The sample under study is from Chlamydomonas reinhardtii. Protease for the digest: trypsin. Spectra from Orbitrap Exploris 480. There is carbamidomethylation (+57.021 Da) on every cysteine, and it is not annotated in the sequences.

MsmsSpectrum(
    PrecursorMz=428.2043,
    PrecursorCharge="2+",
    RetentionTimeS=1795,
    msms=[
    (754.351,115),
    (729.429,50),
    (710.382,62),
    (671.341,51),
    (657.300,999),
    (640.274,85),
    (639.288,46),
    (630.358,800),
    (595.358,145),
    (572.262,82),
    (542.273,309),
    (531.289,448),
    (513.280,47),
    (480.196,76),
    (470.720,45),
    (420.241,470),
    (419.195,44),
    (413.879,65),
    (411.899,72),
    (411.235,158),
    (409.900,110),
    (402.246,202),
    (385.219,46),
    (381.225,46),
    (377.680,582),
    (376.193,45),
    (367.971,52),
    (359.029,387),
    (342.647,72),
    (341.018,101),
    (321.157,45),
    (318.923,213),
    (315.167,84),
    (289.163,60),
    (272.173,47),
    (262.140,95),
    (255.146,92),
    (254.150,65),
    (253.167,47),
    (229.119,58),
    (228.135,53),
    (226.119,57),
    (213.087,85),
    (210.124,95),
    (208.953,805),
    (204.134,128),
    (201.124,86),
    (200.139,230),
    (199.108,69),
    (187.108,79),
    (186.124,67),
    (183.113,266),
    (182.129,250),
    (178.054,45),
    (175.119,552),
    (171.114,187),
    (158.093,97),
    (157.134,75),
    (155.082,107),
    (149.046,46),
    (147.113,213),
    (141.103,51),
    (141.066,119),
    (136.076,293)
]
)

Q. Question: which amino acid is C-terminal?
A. Arginine (R).

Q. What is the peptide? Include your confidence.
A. TPN[Deamidated]GFYR [98%]

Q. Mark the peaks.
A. imm Y at 136.076 | y1-NH3 at 158.093 | a2 at 171.114 | y1 at 175.119 | b2 at 199.108 | y2-NH3 at 321.157 | y6^2+ at 377.680 | precursor-H2O^2+ at 419.195 | y4 at 542.273 | y5-NH3 at 640.274 | y5 at 657.300 | y6 at 754.351

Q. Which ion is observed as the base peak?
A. Peak m/z 657.300 -> y5: the last 5 residues (NGFYR), charge 1+.

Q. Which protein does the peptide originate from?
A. Uncharacterized protein (CHLRE_14g610850v5, A0A2K3CXC0), residues 222 to 228.

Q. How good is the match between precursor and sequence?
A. The calculated value is m/z 428.2034, and the resulting error is +2.1 ppm.

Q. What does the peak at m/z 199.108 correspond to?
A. The ion b2 gives the peak at m/z 199.108; it corresponds to the first 2 residues (TP), charge 1+.